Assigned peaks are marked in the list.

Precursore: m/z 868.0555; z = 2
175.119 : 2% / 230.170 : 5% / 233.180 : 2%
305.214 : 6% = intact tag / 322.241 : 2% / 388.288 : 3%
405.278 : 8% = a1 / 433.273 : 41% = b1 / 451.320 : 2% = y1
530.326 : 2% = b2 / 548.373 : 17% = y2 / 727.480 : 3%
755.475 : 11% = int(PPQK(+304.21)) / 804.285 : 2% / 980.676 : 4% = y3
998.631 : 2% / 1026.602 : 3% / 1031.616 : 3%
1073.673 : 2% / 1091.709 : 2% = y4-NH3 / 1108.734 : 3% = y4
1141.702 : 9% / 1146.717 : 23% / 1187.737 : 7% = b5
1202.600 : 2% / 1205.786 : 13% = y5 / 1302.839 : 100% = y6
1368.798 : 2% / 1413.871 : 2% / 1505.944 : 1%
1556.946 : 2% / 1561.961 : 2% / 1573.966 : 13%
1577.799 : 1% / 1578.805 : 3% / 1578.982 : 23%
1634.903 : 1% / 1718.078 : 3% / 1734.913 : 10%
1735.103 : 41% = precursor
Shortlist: {"(+304.21)-QPPQK(+304.21)PK(+304.21)": "very high"}
Modified residues: a TMTpro tag on the N-terminus, a TMTpro tag on K5 and a TMTpro tag on K7 | Molecular formula: C61[13C]21H138N14[15N]6O19 | Theoretical neutral mass: 1734.0974 Da | Error: -0.5 ppm | Intensity explained: 67% | Backbone bonds with an ion: 6 of 6 | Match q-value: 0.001 | Precursor neutral mass: 1734.096 Da | Order not fixed by the main ion series: none

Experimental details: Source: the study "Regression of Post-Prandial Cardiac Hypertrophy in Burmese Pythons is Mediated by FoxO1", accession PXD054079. The sample material stems from Python bivittatus. Experimental condition: material: heart ventricle tissue; mixed: pooled feeding timepoints (TMT multiplex). The digesting enzyme was trypsin. Tandem mass spectra were obtained on Q Exactive HF-X. Peaks come from MaxQuant's processed lists, in which most multiply charged fragments are given as 1+.